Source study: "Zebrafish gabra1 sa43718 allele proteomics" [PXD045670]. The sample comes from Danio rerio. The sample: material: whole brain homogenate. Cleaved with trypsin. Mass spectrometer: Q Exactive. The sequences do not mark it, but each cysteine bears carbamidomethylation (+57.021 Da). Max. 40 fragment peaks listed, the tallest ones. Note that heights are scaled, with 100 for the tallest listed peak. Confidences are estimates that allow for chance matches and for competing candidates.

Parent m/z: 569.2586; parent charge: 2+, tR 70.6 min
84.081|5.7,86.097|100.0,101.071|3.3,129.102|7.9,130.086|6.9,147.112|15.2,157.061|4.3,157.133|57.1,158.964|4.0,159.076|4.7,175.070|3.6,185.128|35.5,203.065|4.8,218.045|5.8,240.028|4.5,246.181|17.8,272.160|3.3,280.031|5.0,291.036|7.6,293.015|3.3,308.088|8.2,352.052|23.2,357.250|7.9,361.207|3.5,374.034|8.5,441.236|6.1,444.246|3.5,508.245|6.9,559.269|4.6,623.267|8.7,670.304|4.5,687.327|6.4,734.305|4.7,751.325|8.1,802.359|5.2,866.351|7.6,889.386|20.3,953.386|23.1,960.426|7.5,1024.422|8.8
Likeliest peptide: LASDQDM(+15.99)DVK 99%
Modified residues: oxidation on M7; Chemical formula: C45H76N12O20S; Calculated monoisotopic mass: 1136.5020 Da; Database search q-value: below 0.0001; Taxon: Danio rerio; Measured neutral mass: 1136.503 Da; Residues the ladder does not order: none
Assignments: 147.112 -> y1 | 246.181 -> y2 | 361.207 -> y3 | 508.245 -> y4 | 623.267 -> y5 | 751.325 -> y6 | 866.351 -> y7 | 953.386 -> y8 | 1024.422 -> y9 | 185.128 -> b2 | 272.160 -> b3 | 129.102 -> y1-H2O | 130.086 -> y1-NH3 | 444.246 -> y4-CH4SO | 559.269 -> y5-CH4SO | 687.327 -> y6-CH4SO | 734.305 -> y6-NH3 | 802.359 -> y7-CH4SO | 889.386 -> y8-CH4SO | 960.426 -> y9-CH4SO | 157.133 -> a2 | 159.076 -> int AS | 175.070 -> int SD-CO | 203.065 -> int SD | 84.081 -> imm(K-NH3) | 86.097 -> imm(L/I) | 101.071 -> imm(Q)